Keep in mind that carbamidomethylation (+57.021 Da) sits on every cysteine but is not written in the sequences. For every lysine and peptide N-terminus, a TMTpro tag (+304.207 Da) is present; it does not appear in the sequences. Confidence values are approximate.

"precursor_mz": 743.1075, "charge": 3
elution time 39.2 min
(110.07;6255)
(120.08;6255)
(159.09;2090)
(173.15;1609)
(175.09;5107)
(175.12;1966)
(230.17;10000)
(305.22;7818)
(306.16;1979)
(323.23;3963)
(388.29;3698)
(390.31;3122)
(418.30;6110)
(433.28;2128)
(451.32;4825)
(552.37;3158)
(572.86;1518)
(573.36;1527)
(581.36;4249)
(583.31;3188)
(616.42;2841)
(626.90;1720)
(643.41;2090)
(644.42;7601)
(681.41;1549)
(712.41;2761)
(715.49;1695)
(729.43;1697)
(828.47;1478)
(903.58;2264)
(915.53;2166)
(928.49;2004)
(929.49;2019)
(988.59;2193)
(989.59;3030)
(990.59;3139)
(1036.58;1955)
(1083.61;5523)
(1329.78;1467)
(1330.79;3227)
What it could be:
#1 LYMKPASFETK [firm]
PTMs: only the fixed ones | Cleavages seen: 7 of 10 | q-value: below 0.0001 | Order not shown by the fragments: P5-F8
Matched peaks: 120.08 = immonium F, 305.22 = intact tag, 390.31 = a1, 418.30 = b1, 451.32 = y1, 552.37 = y2, 572.86 = b4++, 573.36 = b4++ isotope, 581.36 = b2, 681.41 = y3, 712.41 = b3, 1083.61 = y7

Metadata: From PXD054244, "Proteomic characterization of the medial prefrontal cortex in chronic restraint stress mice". Taxon: Mus musculus. Experimental condition: material: medial prefrontal cortex. Proteins were digested with trypsin. Instrument for these spectra: Orbitrap Fusion Lumos.